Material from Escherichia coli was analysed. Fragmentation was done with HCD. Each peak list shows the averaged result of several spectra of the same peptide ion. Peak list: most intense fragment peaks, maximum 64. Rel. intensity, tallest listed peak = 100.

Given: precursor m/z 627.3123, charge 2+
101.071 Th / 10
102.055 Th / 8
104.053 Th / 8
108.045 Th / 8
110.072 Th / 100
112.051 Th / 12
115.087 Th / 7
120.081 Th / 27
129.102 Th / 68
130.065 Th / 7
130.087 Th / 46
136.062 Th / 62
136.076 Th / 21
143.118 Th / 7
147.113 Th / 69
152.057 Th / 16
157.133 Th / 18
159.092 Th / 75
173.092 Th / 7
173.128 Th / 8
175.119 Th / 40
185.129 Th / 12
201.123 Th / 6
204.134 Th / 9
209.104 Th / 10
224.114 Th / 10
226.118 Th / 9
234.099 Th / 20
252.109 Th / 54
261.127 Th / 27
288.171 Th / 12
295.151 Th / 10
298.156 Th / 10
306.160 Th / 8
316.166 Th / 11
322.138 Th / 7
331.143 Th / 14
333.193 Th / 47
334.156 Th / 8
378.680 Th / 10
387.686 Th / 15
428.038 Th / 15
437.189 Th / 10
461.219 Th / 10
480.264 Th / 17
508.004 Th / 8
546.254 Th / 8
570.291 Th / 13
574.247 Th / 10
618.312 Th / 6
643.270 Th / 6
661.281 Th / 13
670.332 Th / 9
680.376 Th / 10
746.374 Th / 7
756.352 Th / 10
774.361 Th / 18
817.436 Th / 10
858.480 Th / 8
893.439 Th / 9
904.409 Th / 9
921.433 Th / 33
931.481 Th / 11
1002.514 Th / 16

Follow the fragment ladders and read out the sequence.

Precursor (2+) at m/z 627.3123: neutral mass 1252.610 Da.

The y-ion series, read from the C-terminus, with a start of 19.018 (water plus a proton):
y1 147.113: +128.095 = K
y2 333.193: +186.080 = W
y3 480.264: +147.071 = F
y5 680.376: +200.112 = a gap, perhaps L/I + S, or T + V
y6 817.436: +137.060 = H
y7 931.481: +114.045 = N
y8 1002.514: +71.033 = A
Difference between MH+ and the last y ion: 251.10 = a gap, perhaps H + N

b ladder, read from the N-terminal end, beginning with a proton (1.007):
b? 252.109: +251.102 = a gap, perhaps H + N
b? 437.189: +185.080 = a gap, perhaps A + N, or G + Q
b? 574.247: +137.058 = H
b? 661.281: +87.034 = S
b? 774.361: +113.080 = L/I
b? 921.433: +147.072 = F
From the last b ion up to MH+ less water: 314.17 = a gap, perhaps K + W

Partial sequence: [251.102]ANHSLFWK. Leu and Ile weigh the same, so both are written L.

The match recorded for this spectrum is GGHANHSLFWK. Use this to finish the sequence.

GGH weighs 251.102, for the gap of 251.102.
Calculated mass 1252.610 Da; observed 1252.610 Da.

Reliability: secure, 99%
Peak annotations:
110.072	imm H
120.081	imm F
129.102	y1-H2O
130.087	y1-NH3
147.113	y1
159.092	imm W
173.128	int(SL-CO)
201.123	int(SL)
209.104	int(HA)
224.114	a3
234.099	b3-H2O
252.109	b3
306.160	int(FW-CO)
316.166	y2-NH3
322.138	b7-H2O 2+
331.143	b7 2+
333.193	y2
334.156	int(FW)
378.680	b8-H2O 2+
387.686	b8 2+
437.189	b5
461.219	b9 2+
480.264	y3
546.254	a6
570.291	y9 2+
574.247	b6
618.312	precursor-H2O 2+
643.270	b7-H2O
661.281	b7
680.376	y5
746.374	a8
756.352	b8-H2O
774.361	b8
817.436	y6
893.439	a9
904.409	b9-NH3
921.433	b9
931.481	y7
1002.514	y8